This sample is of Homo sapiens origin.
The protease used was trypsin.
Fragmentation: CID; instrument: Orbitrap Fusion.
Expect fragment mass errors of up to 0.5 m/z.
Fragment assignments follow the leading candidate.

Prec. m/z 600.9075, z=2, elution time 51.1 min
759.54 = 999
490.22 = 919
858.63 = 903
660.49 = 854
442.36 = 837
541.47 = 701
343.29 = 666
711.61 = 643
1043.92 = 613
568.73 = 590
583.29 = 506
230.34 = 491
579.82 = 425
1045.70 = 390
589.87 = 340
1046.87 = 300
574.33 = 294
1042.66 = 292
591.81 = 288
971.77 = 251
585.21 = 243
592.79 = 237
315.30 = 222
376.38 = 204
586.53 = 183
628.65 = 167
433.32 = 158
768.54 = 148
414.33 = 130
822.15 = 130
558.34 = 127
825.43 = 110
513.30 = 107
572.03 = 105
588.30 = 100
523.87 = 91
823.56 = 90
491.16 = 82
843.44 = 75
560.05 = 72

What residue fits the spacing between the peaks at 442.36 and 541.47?
Difference 99.11, in line with valine (V) (residue mass 99.07).

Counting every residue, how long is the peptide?
7 residues.

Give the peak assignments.
376.38,y1
433.32,y2
490.22,y3
660.49,y4
759.54,y5
858.63,y6
343.29,b1
442.36,b2
541.47,b3
711.61,b4
768.54,b5
315.30,a1
414.33,a2
591.81,precursor-H2O^2+
491.16,y3 isotope

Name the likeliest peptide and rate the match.
(tmt)-LVVK(ac)GGK(tmt) (99%)

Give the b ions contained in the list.
b1, b2, b3, b4 and b5.

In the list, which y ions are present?
y1, y2, y3, y4, y5 and y6.